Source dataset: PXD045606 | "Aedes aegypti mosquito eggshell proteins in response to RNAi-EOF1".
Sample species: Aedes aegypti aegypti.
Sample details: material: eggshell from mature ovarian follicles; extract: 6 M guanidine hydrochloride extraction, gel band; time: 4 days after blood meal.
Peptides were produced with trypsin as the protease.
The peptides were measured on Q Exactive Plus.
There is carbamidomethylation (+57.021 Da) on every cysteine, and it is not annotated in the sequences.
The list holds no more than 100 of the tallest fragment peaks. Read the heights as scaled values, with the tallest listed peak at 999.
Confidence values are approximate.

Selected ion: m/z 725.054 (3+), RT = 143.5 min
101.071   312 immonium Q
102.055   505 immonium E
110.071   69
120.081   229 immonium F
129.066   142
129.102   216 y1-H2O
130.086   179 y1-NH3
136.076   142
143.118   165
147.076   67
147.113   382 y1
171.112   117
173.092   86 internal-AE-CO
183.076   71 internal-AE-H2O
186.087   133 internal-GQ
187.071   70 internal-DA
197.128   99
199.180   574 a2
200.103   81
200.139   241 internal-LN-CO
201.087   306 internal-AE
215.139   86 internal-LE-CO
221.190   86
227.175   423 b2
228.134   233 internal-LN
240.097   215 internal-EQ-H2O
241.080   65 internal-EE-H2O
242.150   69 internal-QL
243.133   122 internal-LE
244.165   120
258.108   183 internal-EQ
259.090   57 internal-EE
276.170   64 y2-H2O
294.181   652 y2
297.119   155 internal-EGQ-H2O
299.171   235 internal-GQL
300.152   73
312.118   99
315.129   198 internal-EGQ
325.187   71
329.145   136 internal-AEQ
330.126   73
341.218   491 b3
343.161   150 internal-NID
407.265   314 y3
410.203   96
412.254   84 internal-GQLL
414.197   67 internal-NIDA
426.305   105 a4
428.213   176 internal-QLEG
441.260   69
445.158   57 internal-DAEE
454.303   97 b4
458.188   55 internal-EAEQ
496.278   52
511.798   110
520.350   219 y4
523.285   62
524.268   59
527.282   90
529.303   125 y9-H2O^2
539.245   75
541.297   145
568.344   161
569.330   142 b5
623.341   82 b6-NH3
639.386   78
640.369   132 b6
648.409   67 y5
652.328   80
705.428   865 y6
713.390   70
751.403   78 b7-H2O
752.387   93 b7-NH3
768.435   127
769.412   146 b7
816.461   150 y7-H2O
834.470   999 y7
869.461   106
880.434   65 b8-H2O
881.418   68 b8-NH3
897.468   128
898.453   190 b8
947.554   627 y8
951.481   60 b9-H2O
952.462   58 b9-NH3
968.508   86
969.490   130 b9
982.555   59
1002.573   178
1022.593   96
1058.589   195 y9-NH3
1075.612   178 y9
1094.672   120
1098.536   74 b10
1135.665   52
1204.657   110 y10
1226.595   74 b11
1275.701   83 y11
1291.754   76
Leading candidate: LLNIDAEEAEQLEGQLLFK (99%)
PTMs: none
Elemental formula: C97H157N23O33
Calculated monoisotopic mass: 2172.1314 Da
Cleavages seen: 17 of 18
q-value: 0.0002
Observed mass: 2172.140 Da
Residues whose order the peaks leave open: none